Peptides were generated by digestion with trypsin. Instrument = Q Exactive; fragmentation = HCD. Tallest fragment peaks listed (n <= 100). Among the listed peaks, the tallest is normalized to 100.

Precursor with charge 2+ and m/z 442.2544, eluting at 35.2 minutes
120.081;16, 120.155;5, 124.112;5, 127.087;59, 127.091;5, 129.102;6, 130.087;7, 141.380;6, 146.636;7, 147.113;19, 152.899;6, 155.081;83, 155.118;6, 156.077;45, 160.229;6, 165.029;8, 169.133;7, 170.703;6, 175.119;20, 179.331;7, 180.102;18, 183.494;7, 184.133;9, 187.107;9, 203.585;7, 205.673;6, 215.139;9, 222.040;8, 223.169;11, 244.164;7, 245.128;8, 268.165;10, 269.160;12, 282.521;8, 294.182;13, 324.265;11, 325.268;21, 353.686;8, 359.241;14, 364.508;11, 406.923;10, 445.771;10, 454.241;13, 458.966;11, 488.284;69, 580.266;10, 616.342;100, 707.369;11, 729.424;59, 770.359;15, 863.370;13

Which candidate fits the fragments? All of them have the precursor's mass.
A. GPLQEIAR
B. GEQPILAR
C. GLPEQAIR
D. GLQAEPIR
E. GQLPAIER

Which one? A, GPLQEIAR.

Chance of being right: 0.99
Annotated peaks: 616.34 = y5, 155.08 = b2, 488.28 = y4, 729.42 = y6, 127.09 = a2, 175.12 = y1, 359.24 = y3, 268.17 = b3